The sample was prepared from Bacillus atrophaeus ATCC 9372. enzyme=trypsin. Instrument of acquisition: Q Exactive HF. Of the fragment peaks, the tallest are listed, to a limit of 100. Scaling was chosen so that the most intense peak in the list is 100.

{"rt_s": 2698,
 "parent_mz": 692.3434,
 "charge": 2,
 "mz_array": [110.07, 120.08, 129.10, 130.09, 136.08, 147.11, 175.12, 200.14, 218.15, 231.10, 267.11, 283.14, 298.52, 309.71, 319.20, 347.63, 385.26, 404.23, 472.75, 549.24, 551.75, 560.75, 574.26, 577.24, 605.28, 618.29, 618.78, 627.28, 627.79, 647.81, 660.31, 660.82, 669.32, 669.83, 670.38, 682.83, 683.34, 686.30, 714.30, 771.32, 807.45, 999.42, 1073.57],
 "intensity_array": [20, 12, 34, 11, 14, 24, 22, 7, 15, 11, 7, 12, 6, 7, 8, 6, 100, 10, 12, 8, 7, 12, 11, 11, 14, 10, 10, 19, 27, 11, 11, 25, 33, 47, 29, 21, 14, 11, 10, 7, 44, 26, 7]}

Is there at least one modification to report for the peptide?
Nope.

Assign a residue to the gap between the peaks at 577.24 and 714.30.
The gap comes to 137.06. The residue that fits is histidine (H), residue mass 137.06.

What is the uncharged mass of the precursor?
Using (m/z − 1.00728) × 2, the mass is 1382.672 Da.

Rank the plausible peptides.
FYEHHGLDPIR
Posterior probability: 99%
Lower-ranked matches: -

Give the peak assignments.
110.07 [Imm-H]; 120.08 [Imm-F]; 136.08 [Imm-Y]; 175.12 [y1]; 267.11 [EH internal]; 283.14 [a2]; 385.26 [y3]; 404.23 [y7^2]; 472.75 [y8^2]; 549.24 [a4]; 577.24 [b4]; 670.38 [y6]; 683.34 [p-18^2]; 686.30 [a5]; 714.30 [b5]; 771.32 [b6]; 807.45 [y7]; 999.42 [b8]; 1073.57 [y9]

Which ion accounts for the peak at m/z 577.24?
Ion: b4. m/z: 577.24. Corresponds to the first 4 residues (FYEH), charge 1+.

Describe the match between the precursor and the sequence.
The calculated m/z is 692.3438, so the error is -0.6 ppm.

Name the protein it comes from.
Peptidoglycan glycosyltransferase (Penicillin-binding proteins 1A and 1B) (BATR1942_09020, A0ABN3ZBA4), residues 123 to 133.